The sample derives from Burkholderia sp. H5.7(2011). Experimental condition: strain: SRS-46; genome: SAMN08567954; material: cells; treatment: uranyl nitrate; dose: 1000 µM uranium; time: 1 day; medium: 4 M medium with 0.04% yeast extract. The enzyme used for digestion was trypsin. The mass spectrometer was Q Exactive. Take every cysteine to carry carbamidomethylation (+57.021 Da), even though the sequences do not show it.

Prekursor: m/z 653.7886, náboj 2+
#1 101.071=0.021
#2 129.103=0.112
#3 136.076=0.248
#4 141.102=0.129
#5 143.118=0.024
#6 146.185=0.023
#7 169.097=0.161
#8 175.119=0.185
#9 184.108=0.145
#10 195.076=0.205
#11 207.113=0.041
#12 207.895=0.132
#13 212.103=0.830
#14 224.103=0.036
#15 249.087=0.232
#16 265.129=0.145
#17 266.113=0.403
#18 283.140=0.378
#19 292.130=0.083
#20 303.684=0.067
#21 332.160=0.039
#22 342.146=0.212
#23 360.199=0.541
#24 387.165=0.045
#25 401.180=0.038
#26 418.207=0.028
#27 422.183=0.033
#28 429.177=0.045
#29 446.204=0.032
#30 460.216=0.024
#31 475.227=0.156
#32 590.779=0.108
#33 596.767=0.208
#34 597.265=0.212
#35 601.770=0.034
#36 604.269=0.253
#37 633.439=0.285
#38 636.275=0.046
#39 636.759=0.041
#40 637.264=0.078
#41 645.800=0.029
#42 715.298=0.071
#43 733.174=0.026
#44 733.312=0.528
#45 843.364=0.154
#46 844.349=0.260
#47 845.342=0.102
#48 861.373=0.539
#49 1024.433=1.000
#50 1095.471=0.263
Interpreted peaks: 101.071 immonium Q, 136.076 immonium Y, 141.102 internal-PA-CO, 169.097 internal-PA, 175.119 y1, 184.108 a2, 195.076 b2-NH3, 212.103 b2, 265.129 b3-H2O, 266.113 b3-NH3, 283.140 b3, 292.130 internal-YQ, 332.160 internal-PAY, 360.199 y3, 418.207 a4, 422.183 y7-H2O 2+, 429.177 b4-NH3, 446.204 b4, 475.227 y4, 596.767 y10 2+, 597.265 y10 2+ isotope, 604.269 y5, 715.298 y6-H2O, 733.312 y6, 843.364 y7-H2O, 844.349 y7-NH3, 861.373 y7, 1024.433 y8, 1095.471 y9
Possible sequences:
- NPAYQEEDGQR | 99%
Mods: none | Monoisotopic mass: 1305.5586 Da | Precursor mass error: +3.1 ppm | Share of listed intensity explained: 81% | Bonds covered: 9 of 10 | Order not fixed by the main ion series: G9-Q10